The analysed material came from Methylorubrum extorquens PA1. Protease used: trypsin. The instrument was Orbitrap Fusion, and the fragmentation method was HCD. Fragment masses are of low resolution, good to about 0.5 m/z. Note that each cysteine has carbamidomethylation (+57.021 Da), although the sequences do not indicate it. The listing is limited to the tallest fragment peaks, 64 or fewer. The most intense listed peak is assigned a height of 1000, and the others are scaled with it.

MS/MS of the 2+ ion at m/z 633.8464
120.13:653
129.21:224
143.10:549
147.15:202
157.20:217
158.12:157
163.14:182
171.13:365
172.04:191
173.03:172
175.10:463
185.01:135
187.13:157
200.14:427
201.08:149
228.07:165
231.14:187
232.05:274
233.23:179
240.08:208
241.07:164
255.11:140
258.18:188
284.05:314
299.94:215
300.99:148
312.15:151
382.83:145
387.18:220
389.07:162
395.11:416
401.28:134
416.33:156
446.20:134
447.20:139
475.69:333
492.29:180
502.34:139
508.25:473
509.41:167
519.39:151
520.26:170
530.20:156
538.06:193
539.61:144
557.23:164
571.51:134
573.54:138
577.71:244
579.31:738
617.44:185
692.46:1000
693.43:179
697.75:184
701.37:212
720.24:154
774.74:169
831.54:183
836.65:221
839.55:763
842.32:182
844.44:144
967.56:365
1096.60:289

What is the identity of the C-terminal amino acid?
It is arginine (R).

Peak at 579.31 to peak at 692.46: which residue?
The gap equals 113.15 and corresponds to leucine or isoleucine (L/I), which has a residue mass of 113.08.

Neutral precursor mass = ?
Evaluating 2 × (m/z − 1.00728) gives 1265.678 Da.

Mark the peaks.
175.10 (y1), 232.05 (y2), 395.11 (y3), 508.25 (y4), 579.31 (y5), 692.46 (y6), 839.55 (y7), 967.56 (y8), 1096.60 (y9), 171.13 (b2), 557.23 (b5-18), 143.10 (a2), 844.44 (a8), 120.13 (imm(F)), 509.41 (y4 iso1), 693.43 (y6 iso1)

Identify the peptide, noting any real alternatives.
AVEQFLALYGR - 99%

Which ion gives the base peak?
The peak at m/z 692.46 comes from y6, that is, the last 6 residues (LALYGR), charge 1+.